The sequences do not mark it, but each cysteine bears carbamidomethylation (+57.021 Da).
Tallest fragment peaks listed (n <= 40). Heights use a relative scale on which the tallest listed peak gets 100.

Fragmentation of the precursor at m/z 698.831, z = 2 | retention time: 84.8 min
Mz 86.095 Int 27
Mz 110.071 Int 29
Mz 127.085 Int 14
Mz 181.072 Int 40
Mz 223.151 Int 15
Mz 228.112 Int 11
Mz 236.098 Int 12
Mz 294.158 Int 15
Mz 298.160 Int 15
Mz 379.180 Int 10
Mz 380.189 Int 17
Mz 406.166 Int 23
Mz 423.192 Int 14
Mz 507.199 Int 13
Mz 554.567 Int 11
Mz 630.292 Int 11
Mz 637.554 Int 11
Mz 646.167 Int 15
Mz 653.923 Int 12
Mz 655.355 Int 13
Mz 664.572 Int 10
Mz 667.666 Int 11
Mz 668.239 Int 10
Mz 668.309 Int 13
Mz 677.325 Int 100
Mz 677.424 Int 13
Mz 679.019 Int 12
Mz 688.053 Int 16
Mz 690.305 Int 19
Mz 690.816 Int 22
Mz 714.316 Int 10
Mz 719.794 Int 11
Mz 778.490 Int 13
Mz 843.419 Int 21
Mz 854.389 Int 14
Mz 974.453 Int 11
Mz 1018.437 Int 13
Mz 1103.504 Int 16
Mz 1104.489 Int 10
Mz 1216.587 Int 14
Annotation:
  655.355 y5
  843.419 y7 +GM
  974.453 y8 +M
  1103.504 y9 +E
  1216.587 y10 +I
  181.072 b1 +(+43.01)-H
  294.158 b2 +I
  86.095 imm(L/I)
  110.071 imm(H)
Candidate peptides:
#1 (+43.01)-HIEMGMYGIFR	90%
PTMs: carbamylation on the N-terminus; Calculated mass: 1395.6428 Da; Explained intensity: 27%; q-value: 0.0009; Protein match: Membrane protein (aniA, I3R6M2); Residues: 194-204; Stretches of unproven order: G5-M6, Y7-R11

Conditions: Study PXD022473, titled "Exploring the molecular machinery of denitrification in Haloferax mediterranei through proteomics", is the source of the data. Derived from Haloferax mediterranei ATCC 33500. Recorded for this sample: strain: R-4 (ATCC 33500); material: membrane fraction (detergent micelles); genotype: wild type; treatment: anaerobic with 50 mM nitrate (denitrifying); time: 6 days anaerobic incubation; medium: 20% salt water with 0.5% yeast extract; extract: Triton X-100 solubilised membrane proteins; method: reversed-phase peptide LC, positive ESI QTOF, Auto MS/MS. Cleavage enzyme: trypsin. Ion dissociation was performed by CID.